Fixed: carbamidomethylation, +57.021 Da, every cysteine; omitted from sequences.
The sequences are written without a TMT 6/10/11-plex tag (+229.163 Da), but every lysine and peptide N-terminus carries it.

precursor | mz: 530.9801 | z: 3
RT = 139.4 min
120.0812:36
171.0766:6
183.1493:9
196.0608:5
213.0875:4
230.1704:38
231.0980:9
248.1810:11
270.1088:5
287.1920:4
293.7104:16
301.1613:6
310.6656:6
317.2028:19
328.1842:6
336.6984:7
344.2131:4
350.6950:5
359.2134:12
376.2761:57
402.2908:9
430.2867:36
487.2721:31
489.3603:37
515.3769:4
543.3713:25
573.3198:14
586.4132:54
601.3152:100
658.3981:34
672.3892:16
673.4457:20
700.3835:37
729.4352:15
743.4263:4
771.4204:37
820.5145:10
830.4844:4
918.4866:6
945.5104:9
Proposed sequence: EQNVAFSPLK
Confidence in the match: high, 99%
Modifications: only the fixed ones
Monoisotopic mass: 1589.9183 Da
Precursor error: +0.1 ppm
Share of listed intensity explained: 68%
Cleavages seen: 9 of 9
Protein's organism: Homo sapiens
Order taken from the database: none
Labelled peaks:
immonium F 120.0812
intact tag 230.1704
y3++ 293.7104
b1 359.2134
y1 376.2761
b2 487.2721
y2 489.3603
a3 573.3198
y3 586.4132
b3 601.3152
a4 672.3892
y4 673.4457
b4 700.3835
a5 743.4263
b5 771.4204
y5 820.5145
b6 918.4866

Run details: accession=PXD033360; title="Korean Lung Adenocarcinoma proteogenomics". The analysed material came from Homo sapiens. Experimental condition: material: lung tissue; clinical group: never-smoker lung adenocarcinoma without EGFR or ALK alteration; extract: tryptic peptides, high-pH reversed-phase fraction, global proteome; fraction: 23. Digestion enzyme: trypsin. Spectra were recorded on Q Exactive using HCD fragmentation.